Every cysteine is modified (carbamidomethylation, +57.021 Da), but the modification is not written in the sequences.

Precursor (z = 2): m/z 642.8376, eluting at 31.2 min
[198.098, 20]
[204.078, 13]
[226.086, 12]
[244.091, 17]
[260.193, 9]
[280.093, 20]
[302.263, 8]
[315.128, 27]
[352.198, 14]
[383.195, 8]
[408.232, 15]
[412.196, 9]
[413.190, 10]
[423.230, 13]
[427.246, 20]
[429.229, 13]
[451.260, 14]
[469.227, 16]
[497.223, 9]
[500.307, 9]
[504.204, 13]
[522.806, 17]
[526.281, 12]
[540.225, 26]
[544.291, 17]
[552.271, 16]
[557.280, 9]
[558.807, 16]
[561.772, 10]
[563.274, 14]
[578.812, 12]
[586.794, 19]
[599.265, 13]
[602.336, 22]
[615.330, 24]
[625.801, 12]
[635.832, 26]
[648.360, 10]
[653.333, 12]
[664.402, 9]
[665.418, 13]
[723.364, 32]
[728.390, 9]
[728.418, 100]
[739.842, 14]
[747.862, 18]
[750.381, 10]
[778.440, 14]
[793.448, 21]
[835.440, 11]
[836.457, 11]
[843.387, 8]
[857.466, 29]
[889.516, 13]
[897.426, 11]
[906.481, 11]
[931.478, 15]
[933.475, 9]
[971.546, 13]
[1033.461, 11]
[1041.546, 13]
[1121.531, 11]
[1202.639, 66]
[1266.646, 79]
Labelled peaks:
260.193	y2
544.291	y4
615.330	y5
728.418	y6
857.466	y7
429.229	y7++
578.812	y10++
244.091	b2
315.128	b3
526.281	y4-H2O
226.086	b2-H2O
540.225	b5-NH3
723.364	b7-H2O
1121.531	b10-NH3
Call: QDALELAHM[Oxidation]LK
Est. probability: 99%
Calculated mass: 1283.6544 Da | Explained intensity: 30% | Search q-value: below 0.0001

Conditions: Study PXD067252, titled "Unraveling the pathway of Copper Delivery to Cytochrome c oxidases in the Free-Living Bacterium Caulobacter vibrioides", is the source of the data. Origin (species): Caulobacter vibrioides NA1000. Recorded for this sample: strain: NA1000; material: whole cells. enzyme=trypsin. Note that the instrument was timsTOF Pro.